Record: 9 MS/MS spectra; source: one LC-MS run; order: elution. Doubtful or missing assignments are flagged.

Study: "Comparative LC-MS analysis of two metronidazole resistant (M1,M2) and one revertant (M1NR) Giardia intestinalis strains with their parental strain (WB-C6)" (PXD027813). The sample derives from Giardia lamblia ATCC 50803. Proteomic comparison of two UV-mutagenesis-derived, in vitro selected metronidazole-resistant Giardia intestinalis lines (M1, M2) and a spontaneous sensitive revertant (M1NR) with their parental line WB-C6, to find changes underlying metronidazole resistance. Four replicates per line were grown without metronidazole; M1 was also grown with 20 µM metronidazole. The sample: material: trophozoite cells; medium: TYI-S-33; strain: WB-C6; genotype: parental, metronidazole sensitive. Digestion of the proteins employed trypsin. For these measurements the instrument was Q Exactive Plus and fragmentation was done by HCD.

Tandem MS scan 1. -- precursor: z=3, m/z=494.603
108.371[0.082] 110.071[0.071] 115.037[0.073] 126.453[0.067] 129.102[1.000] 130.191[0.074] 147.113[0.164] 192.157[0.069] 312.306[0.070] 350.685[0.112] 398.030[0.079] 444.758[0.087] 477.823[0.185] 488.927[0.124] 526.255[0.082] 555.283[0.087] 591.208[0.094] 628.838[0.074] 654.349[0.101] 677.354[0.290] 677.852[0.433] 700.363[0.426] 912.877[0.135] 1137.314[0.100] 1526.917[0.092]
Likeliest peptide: KPEAEVKPEQAQK, probability 0.99
Modifications: none | Chemical formula: C64H108N18O22 | Theoretical neutral mass: 1480.7886 Da | Matched intensity: 69% | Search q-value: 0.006 | Residues whose order the peaks leave open: E3-E5, P8-Q12
Matched peaks: 129.102 y1-H2O, 147.113 y1, 350.685 y6++, 488.927 precursor-NH3+++, 526.255 int. PEAEV, 555.283 b5, 628.838 y11++, 654.349 b6, 677.354 y12++, 677.852 y12++ M+1, 700.363 y6

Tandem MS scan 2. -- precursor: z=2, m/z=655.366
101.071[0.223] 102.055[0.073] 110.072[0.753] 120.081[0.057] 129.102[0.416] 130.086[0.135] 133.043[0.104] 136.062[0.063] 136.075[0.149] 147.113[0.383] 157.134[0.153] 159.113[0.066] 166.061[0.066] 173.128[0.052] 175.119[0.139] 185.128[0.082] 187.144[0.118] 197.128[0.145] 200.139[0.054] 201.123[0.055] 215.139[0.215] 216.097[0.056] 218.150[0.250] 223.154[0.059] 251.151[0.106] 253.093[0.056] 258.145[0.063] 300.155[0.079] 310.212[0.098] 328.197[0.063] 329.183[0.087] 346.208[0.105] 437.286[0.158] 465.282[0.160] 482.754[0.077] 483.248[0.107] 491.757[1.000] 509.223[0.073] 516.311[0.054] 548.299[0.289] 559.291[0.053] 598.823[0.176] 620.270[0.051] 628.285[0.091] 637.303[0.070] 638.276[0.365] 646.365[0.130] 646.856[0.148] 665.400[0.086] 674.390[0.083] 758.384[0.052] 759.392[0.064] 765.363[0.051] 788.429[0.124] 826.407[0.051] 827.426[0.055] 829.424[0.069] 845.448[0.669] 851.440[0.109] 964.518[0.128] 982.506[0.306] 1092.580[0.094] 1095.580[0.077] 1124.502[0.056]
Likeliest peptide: ITIHGNGTGLQAK, probability 0.99
Modifications: none | Chemical formula: C56H96N18O18 | Theoretical neutral mass: 1308.7150 Da | Matched intensity: 75% | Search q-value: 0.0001 | Residues whose order the peaks leave open: G7-T8
Matched peaks: 101.071 imm. Q, 110.072 imm. H, 129.102 y1-H2O, 130.086 y1-NH3, 147.113 y1, 187.144 a2, 197.128 b2-H2O, 200.139 y2-H2O, 201.123 y2-NH3, 215.139 b2, 216.097 int. GTG, 218.150 y2, 223.154 int. IH-CO, 251.151 int. IH, 310.212 b3-H2O, 328.197 y3-H2O, 329.183 y3-NH3, 346.208 y3, 437.286 a4, 465.282 b4, 482.754 y10-H2O++, 483.248 y10-NH3++, 491.757 y10++, 516.311 y5, 548.299 y11++, 598.823 y12++, 646.365 precursor-H2O++, 646.856 precursor-NH3++, 674.390 y7, 788.429 y8, 845.448 y9, 851.440 b9, 964.518 b10, 982.506 y10, 1092.580 b11, 1095.580 y11

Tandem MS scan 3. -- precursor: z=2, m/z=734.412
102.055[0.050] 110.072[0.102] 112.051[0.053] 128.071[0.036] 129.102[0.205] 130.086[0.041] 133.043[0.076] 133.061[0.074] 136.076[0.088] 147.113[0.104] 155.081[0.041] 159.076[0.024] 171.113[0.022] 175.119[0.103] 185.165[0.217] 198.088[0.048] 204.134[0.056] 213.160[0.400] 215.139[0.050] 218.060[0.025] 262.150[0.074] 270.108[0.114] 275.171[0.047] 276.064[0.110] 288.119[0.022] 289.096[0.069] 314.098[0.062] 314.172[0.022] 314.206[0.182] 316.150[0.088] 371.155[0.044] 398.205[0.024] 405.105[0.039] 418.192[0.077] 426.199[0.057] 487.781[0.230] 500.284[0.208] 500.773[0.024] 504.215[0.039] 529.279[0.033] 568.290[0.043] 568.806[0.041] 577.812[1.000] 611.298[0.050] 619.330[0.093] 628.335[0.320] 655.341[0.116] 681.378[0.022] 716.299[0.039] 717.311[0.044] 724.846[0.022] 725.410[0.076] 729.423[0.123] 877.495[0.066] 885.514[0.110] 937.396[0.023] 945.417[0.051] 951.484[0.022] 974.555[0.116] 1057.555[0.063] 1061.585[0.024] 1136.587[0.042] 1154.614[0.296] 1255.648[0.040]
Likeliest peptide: VLTPGDGVTKPQAGK, probability 0.50 or VITPGDGVTKPQAGK, probability 0.50
Matched peaks (best match): 129.102 y1-H2O, 130.086 y1-NH3, 147.113 y1, 155.081 int. PG, 185.165 a2, 204.134 y2, 213.160 b2, 215.139 int. LT, 270.108 int. PGD, 275.171 y3, 314.206 b3, 371.155 int. TPGD, 426.199 int. PGDGV, 500.284 y5, 500.773 y10++, 529.279 y11++, 568.806 y12-H2O++, 577.812 y12++, 619.330 y13-H2O++, 628.335 y13++, 725.410 precursor-H2O++, 729.423 y7, 885.514 y9, 1057.555 y11, 1154.614 y12, 1255.648 y13

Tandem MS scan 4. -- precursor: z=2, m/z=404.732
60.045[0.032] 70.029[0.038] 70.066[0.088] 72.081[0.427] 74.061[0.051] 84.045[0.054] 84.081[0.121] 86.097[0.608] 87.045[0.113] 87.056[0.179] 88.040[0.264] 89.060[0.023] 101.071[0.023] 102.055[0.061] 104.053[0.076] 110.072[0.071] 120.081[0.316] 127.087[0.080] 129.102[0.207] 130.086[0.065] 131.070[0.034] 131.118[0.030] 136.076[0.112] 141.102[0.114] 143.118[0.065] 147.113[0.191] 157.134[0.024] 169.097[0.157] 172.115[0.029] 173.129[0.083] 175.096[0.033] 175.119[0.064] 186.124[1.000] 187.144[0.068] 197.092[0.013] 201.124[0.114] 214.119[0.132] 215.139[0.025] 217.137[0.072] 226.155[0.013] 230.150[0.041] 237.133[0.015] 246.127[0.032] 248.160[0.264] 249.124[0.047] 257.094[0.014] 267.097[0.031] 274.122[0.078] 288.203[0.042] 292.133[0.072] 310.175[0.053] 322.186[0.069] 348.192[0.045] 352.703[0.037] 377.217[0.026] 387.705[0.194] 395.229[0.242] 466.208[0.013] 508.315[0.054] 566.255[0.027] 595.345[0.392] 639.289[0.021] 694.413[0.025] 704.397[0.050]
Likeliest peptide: NVSIFTK, probability 0.99
Modifications: none | Chemical formula: C37H61N9O11 | Theoretical neutral mass: 807.4491 Da | Matched intensity: 65% | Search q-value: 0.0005 | Residues whose order the peaks leave open: none
Matched peaks: 60.045 imm. S, 72.081 imm. V, 74.061 imm. T, 84.081 imm. K-NH3, 86.097 imm. L/I, 87.056 a1, 120.081 imm. F, 129.102 y1-H2O, 130.086 y1-NH3, 147.113 y1, 173.129 int. SI-CO, 186.124 a2, 197.092 b2-NH3, 201.124 int. SI, 214.119 b2, 230.150 y2-H2O, 248.160 y2, 249.124 int. FT, 348.192 int. SIF, 377.217 y3-H2O, 395.229 y3, 508.315 y4, 595.345 y5, 694.413 y6

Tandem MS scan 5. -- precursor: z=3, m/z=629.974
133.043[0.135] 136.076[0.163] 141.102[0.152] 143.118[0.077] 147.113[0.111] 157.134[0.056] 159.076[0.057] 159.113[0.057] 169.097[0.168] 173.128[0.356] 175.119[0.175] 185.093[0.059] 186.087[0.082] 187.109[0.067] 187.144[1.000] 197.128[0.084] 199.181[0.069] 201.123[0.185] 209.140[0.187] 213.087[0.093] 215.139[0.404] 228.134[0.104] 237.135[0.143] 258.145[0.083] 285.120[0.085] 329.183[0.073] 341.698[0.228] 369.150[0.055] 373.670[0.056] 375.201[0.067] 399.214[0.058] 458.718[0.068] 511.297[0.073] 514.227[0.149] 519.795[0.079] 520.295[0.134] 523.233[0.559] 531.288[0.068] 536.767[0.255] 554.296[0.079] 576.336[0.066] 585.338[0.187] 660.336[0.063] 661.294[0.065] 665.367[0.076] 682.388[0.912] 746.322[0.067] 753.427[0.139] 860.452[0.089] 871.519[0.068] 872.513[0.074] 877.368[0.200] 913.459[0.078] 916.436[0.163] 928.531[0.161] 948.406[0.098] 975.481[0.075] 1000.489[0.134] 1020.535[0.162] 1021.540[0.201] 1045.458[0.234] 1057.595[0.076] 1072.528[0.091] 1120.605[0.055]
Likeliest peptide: TITGVANC[Carbamidomethyl]ASC[Carbamidomethyl]APPLNNK, probability 0.90
Modifications: carbamidomethylation on C8 and carbamidomethylation on C11 | Chemical formula: C77H130N24O27S2 | Theoretical neutral mass: 1886.8979 Da | Matched intensity: 39% | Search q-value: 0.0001 | Residues whose order the peaks leave open: T1-I2, T3-A9, P14-L15
Matched peaks: 133.043 imm. C(cam), 147.113 y1, 187.144 a2, 197.128 b2-H2O, 215.139 b2, 228.134 int. GVA, 258.145 int. TGV, 329.183 int. TGVA, 341.698 y6++, 375.201 y3, 585.338 y5, 665.367 y6-NH3, 682.388 y6, 753.427 y7, 913.459 y8, 1000.489 y9

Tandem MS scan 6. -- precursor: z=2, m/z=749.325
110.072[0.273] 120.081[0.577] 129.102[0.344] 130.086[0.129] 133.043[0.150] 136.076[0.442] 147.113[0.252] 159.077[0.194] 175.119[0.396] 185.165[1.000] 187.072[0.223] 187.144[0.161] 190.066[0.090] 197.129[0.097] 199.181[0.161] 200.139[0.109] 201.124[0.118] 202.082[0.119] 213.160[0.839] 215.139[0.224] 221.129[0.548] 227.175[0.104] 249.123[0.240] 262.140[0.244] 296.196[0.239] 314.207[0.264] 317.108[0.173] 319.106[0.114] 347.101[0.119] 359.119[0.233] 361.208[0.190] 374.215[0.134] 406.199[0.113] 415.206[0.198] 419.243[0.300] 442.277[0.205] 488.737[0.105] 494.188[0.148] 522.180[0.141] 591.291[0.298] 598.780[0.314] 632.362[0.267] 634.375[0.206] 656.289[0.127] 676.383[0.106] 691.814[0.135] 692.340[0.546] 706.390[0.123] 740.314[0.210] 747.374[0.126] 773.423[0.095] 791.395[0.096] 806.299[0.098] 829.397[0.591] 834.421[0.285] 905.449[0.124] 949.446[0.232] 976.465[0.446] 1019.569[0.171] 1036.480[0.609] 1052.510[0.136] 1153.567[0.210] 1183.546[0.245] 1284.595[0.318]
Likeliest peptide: DADGYFHTGDLMR, probability 0.99
Modifications: none | Chemical formula: C64H92N18O22S | Theoretical neutral mass: 1496.6354 Da | Matched intensity: 38% | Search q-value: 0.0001 | Residues whose order the peaks leave open: G9-D10, L11-M12
Matched peaks: 110.072 imm. H, 120.081 imm. F, 136.076 imm. Y, 159.077 a2, 175.119 y1, 187.072 b2, 359.119 b4, 406.199 y7-H2O++, 415.206 y7++, 419.243 y3, 488.737 y8++, 494.188 a5, 522.180 b5, 591.291 y5, 598.780 y10++, 656.289 y11++, 691.814 y12++, 692.340 y6, 740.314 precursor-H2O++, 829.397 y7, 976.465 y8

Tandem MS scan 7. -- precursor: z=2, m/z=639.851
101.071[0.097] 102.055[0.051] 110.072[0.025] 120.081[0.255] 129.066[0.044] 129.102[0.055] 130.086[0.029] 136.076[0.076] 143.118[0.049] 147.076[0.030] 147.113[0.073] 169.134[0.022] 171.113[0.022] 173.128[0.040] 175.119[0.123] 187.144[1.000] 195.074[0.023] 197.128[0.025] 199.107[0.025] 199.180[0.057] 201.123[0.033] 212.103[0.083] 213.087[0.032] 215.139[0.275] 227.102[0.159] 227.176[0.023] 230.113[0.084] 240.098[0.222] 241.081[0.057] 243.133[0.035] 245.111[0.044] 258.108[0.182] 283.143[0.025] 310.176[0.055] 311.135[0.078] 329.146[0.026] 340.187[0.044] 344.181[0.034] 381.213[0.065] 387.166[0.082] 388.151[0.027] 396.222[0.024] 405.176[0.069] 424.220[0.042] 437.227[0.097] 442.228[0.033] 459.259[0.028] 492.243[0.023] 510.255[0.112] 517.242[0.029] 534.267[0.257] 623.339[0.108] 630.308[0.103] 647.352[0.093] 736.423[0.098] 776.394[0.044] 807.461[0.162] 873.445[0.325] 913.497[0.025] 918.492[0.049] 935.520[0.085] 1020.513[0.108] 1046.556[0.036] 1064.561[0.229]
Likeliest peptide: TIEQALIEAYK, probability 0.50 or TIEQAIIEAYK, probability 0.50
Matched peaks (best match): 101.071 imm. Q, 102.055 imm. E, 129.102 y1-H2O, 130.086 y1-NH3, 136.076 imm. Y, 147.113 y1, 187.144 a2, 197.128 b2-H2O, 199.180 int. LI-CO, 215.139 b2, 227.176 int. LI, 230.113 int. EQ-CO, 240.098 int. EQ-H2O, 243.133 int. IE, 258.108 int. EQ, 310.176 y2, 311.135 int. EQA-H2O, 329.146 int. EQA, 344.181 b3, 381.213 y3, 442.228 int. IEQA, 459.259 y8-H2O++, 492.243 y4-H2O, 510.255 y4, 623.339 y5, 736.423 y6, 807.461 y7, 918.492 y8-NH3, 935.520 y8, 1046.556 y9-H2O, 1064.561 y9

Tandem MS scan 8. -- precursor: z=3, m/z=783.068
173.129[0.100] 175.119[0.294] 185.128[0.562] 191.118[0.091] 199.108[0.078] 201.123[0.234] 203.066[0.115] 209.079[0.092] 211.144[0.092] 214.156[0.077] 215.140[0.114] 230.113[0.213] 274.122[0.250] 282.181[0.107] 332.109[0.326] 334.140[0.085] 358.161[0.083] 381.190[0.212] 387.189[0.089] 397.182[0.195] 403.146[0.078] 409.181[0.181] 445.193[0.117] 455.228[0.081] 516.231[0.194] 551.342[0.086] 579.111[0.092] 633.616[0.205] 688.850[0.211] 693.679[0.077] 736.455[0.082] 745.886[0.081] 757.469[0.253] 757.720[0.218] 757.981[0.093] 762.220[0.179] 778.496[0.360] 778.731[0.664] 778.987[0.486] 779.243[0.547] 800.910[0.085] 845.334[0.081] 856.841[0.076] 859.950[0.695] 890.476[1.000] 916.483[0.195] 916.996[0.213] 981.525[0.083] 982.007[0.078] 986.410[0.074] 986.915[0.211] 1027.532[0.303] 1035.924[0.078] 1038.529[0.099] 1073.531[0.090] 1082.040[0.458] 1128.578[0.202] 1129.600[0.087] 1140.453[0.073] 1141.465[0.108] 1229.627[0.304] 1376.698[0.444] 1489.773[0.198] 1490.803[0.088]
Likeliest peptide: AISDEITQIFTTHPLTQFER, probability 0.99
Modifications: none | Chemical formula: C105H163N27O34 | Theoretical neutral mass: 2346.1856 Da | Matched intensity: 52% | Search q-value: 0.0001 | Residues whose order the peaks leave open: A1-I2, T7-Q8, P14-E19
Matched peaks: 173.129 int. IS-CO, 175.119 y1, 185.128 b2, 201.123 int. IS, 203.066 int. SD, 211.144 int. PL, 215.140 int. IT, 230.113 int. TQ, 332.109 int. SDE, 358.161 int. DEI, 387.189 b4, 445.193 int. ISDE, 516.231 b5, 688.850 y11++, 800.910 y13-NH3++, 859.950 y14++, 890.476 y7, 916.483 y15++, 1027.532 y8, 1038.529 y17++, 1073.531 y18-NH3++, 1082.040 y18++, 1128.578 y9, 1229.627 y10, 1376.698 y11, 1489.773 y12

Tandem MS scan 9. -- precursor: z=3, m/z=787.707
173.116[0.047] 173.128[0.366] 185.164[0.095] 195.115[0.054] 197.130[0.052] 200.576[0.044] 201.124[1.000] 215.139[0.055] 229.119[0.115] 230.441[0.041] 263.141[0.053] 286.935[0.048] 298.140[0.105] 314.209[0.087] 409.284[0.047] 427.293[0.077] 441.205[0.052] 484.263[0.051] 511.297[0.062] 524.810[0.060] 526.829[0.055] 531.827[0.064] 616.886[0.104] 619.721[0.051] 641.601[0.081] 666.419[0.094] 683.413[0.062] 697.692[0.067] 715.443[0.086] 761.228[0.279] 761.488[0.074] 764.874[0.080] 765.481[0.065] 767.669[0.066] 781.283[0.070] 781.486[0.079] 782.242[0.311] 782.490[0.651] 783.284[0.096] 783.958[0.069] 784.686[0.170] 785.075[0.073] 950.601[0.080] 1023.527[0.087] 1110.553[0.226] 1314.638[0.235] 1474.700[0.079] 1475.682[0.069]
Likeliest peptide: DISLEESLC[Carbamidomethyl]GFSYTFTHLNK, probability 0.90
Modifications: carbamidomethylation on C9 | Chemical formula: C105H157N25O35S | Theoretical neutral mass: 2360.0995 Da | Matched intensity: 33% | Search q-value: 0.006 | Residues whose order the peaks leave open: D1-I2, S3-L8, G10-F11, Y13-T16, H17-K20
Matched peaks: 201.124 a2, 229.119 b2, 298.140 b3-H2O, 314.209 int. ISL, 511.297 y4, 1023.527 y8, 1110.553 y9, 1314.638 y11, 1474.700 y12